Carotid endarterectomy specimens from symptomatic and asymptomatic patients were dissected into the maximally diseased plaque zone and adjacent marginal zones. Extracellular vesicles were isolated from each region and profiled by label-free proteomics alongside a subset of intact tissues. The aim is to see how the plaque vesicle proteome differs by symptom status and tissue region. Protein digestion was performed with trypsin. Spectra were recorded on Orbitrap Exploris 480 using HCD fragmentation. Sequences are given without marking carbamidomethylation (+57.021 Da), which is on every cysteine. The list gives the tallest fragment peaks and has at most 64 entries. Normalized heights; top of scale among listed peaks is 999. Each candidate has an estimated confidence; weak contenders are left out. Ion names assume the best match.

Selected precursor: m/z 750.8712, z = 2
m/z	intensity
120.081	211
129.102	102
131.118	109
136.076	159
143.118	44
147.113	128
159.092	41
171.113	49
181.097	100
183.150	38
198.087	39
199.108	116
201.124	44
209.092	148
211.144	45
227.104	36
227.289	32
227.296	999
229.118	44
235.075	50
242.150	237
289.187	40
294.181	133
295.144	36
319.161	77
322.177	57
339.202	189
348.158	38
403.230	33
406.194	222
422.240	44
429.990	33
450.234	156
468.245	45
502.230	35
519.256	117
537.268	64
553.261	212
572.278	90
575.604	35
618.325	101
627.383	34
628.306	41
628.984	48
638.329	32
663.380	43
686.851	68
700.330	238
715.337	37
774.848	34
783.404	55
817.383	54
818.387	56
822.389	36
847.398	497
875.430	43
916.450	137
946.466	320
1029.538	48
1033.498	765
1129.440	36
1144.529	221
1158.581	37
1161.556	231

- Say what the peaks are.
  147.113	y1 +K
319.161	y3 +GD
406.194	y4 +S
553.261	y5 +F
700.330	y6 +F
847.398	y7 +F
946.466	y8 +V
1033.498	y9 +S
1161.556	y10 +Q
227.104	b2 +EP
468.245	b4 +IQ
129.102	y1-H2O
1144.529	y10-NH3
572.278	y10-H2O(2+)
209.092	b2-H2O
322.177	b3-H2O
450.234	b4-H2O
537.268	b5-H2O
783.404	b7-H2O
199.108	a2
183.150	int. PI-CO
211.144	int. PI
242.150	int. IQ
295.144	int. FF
339.202	int. PIQ
120.081	Imm-F

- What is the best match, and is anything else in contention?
  EPIQSVFFFSGDK (0.99)